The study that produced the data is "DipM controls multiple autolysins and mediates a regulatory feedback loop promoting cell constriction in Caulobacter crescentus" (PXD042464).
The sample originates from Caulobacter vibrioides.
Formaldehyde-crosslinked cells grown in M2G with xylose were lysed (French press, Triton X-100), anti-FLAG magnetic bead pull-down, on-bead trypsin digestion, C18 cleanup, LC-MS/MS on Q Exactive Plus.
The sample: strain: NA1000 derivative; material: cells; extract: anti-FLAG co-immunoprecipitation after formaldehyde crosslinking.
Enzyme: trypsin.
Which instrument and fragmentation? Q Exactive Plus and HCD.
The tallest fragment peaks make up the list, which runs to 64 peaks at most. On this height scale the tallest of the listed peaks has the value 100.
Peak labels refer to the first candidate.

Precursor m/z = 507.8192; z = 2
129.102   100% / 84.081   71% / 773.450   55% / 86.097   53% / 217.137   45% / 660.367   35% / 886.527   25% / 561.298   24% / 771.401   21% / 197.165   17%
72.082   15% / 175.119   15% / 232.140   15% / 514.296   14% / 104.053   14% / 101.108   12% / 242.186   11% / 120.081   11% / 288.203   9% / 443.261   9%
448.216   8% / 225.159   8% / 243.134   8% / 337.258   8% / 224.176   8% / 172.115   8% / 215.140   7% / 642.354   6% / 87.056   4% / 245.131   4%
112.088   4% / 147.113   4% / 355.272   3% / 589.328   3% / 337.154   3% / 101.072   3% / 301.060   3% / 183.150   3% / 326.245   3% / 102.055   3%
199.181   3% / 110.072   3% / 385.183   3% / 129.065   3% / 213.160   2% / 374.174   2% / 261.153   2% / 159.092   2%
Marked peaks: 84.081 K-NH3 immonium, 773.450 y7, 86.097 L/I immonium, 660.367 y6, 886.527 y8, 561.298 y5, 72.082 V immonium, 175.119 y1, 232.140 y2, 101.108 a1, 242.186 b2, 448.216 y4, 225.159 b2-NH3, 337.258 b3-H2O, 224.176 b2-H2O, 642.354 y6-H2O, 112.088 R-NH3 immonium, 355.272 b3, 326.245 internal-LIV, 102.055 E immonium, 213.160 internal-IV
Ranking:
- KLIVLSEGR (near certain)
Formula: C45H83N13O13; Theoretical neutral mass: 1013.6233 Da; Explained intensity: 56%; Backbone bonds with an ion: 7 of 8; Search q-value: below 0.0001; Organism: Caulobacter vibrioides; Residues whose order the peaks leave open: S6-E7